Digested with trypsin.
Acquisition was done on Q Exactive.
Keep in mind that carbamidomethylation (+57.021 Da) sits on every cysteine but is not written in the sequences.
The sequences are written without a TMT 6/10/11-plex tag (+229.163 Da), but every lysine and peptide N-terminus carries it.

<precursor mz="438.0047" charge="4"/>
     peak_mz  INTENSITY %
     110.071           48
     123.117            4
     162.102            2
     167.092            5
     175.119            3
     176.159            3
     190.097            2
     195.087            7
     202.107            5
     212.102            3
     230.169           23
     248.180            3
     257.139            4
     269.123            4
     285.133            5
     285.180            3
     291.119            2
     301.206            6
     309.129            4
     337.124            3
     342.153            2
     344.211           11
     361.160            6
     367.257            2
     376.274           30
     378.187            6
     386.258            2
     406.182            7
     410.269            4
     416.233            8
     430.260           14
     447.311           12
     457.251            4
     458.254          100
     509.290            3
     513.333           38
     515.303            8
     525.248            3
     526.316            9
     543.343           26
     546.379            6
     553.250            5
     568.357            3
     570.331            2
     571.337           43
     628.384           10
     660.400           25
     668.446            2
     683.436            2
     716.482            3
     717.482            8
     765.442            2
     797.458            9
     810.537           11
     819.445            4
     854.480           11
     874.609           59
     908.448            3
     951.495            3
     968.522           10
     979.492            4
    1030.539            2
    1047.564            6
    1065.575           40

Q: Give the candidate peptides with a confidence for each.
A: NNIIPNGHFHK, 99%

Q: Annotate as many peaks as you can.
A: 110.071 Imm-H, 167.092 internal GH-CO, 195.087 internal GH, 212.102 internal PN, 230.169 tag ion, 257.139 internal HF-CO, 269.123 internal PNG, 285.133 internal HF, 309.129 internal NGH, 342.153 internal GHF, 344.211 b1, 376.274 y1, 406.182 internal PNGH, 430.260 a2, 458.254 b2, 513.333 y2, 543.343 a3, 553.250 internal PNGHF, 571.337 b3, 660.400 y3, 797.458 y4, 854.480 y5, 951.495 y6-NH3, 968.522 y6, 1065.575 y7

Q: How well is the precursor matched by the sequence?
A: theoretical_mz=438.0045; error=+0.5 ppm.

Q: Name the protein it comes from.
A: 60S ribosomal protein L13 (NEMVEDRAFT_v1g242697, A7S405), residues 6 to 16 (other genes whose proteins hold it: 1).